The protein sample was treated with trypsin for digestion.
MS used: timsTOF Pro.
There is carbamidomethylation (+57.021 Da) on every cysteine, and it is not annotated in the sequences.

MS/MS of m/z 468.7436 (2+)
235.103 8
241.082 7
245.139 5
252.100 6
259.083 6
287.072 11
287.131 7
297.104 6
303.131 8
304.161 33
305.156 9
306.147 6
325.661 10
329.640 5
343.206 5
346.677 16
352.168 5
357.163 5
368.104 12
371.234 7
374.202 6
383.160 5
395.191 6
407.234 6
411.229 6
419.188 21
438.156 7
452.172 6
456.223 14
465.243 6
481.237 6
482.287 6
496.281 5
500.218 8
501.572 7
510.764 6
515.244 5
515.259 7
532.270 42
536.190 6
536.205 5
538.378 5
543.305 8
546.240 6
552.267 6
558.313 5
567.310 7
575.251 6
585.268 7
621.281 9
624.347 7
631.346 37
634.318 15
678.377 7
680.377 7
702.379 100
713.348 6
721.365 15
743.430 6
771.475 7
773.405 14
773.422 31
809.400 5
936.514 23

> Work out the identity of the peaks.
y2 +ER (304.161), y3 +D (419.188), y4 +I (532.270), y5 +V (631.346), y6 +A (702.379), y7 +A (773.422), b3 +YAA (306.147), y2-17 (287.131), y4-17 (515.244)

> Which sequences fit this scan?
YAAVIDER (99%)

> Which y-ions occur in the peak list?
y2, y3, y4, y5, y6 and y7.

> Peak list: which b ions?
b3.